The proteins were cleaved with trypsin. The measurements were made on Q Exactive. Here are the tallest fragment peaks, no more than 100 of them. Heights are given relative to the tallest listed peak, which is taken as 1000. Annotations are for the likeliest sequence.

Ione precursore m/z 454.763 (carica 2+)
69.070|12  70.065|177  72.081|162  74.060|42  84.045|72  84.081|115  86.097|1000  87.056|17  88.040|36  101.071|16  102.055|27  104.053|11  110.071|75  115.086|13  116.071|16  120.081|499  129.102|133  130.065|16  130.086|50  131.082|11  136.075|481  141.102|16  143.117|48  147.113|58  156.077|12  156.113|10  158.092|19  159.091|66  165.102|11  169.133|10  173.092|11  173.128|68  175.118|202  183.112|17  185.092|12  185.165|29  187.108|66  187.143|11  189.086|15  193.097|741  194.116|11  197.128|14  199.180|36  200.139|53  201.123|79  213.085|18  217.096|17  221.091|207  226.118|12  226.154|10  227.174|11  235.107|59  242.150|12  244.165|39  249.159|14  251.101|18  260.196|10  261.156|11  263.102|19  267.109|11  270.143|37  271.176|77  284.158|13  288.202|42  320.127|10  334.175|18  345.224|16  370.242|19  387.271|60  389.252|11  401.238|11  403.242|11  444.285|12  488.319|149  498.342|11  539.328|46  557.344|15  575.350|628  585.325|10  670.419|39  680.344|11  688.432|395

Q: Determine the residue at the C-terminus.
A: R, arginine.

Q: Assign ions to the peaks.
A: y1 = 175.118, y2 = 288.202, y3 = 387.271, y4 = 488.319, y5 = 575.350, y6 = 688.432, b2 = 221.091, b3 = 334.175, y1-NH3 = 158.092, y2-NH3 = 271.176, y3-NH3 = 370.242, y5-H2O = 557.344, y6-H2O = 670.419, a2 = 193.097, internal LS-CO = 173.128, internal LS-H2O = 183.112, internal ST = 189.086, internal LS = 201.123, internal LSTV = 401.238, V immonium = 72.081, T immonium = 74.060, L/I immonium = 86.097, Y immonium = 136.075

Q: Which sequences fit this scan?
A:
#1 GYLSTVIR (prob. 99%)

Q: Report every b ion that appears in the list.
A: b2 and b3.

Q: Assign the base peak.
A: The annotation at m/z 86.097 is L/I immonium, which stands for the immonium ion of leucine or isoleucine.

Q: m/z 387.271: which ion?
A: The ion y3 accounts for m/z 387.271: the last 3 residues (VIR), charge 1+.